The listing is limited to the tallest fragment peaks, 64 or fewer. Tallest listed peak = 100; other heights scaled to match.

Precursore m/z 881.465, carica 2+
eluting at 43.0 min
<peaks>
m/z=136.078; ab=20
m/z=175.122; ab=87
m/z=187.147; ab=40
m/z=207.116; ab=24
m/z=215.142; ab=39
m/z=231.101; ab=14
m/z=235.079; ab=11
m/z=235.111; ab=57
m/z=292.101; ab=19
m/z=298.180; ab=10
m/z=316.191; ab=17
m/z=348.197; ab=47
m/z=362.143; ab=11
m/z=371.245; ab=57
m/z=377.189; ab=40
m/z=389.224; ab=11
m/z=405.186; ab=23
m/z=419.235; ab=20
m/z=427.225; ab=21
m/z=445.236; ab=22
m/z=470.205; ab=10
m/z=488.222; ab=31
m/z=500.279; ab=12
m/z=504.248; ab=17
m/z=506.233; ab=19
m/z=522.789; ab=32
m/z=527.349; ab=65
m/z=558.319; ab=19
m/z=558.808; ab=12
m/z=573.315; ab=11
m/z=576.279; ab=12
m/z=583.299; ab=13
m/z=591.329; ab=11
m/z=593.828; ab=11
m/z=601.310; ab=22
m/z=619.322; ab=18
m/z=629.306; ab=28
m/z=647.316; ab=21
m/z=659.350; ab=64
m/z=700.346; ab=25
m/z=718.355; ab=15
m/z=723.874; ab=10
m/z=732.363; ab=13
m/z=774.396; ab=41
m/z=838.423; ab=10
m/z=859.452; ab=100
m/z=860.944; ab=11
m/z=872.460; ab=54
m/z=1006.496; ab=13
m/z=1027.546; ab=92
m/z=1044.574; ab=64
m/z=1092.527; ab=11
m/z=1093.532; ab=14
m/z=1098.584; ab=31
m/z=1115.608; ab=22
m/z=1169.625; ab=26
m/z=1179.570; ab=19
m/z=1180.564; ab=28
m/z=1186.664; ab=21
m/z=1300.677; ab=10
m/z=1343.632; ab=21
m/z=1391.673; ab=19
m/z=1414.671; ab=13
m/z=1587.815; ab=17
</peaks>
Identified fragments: y1 +R = 175.12, y3 +PV = 371.25, y4 +R = 527.35, y9 = 1044.57, y9²⁺ = 522.79, y10 +A = 1115.61, y11²⁺ +A = 593.83, y12²⁺ +M = 659.35, y13²⁺ +E = 723.87, y14²⁺ +T = 774.40, b2 +TL = 215.14, b3 +T = 316.19, b4 +E = 445.24, b5 +M = 576.28, b6 +A = 647.32, b7 +A = 718.36, b13 = 1391.67, b15 +PV = 1587.82, y9-NH3 = 1027.55, y10-NH3 = 1098.58, y11-NH3 = 1169.63, y12-NH3 = 1300.68, b3-H2O = 298.18, b4-H2O = 427.23, b6-H2O = 629.31, b7-H2O = 700.35, a2 = 187.15, a6 = 619.32, parent-H2O²⁺ = 872.46, int TE = 231.10, int TEM = 362.14
Best match: TLTEMAAPSGFERPVR [99%]
Modifications: none
Elemental formula: C76H124N22O24S
Share of listed intensity explained: 58%
Neutral mass: 1760.915 Da
Order not shown by the fragments: T1-L2, P8-E12, P14-V15
Likely co-fragmented peptide: AYLAYSSSSVDIDNQK/2 at m/z 880.94, with b2 = 235.11, b3 = 348.20, b4 = 419.24, y4 = 504.25, y6 = 732.36, y10 = 1092.53, y11 = 1179.57

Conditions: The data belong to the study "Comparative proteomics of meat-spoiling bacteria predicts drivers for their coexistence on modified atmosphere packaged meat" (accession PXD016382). Recorded for this sample: material: bacterial cells; medium: meat simulation medium; time: exponential growth phase. The proteins were cleaved with trypsin. Precursors were fragmented using HCD; instrument: Q Exactive HF-X.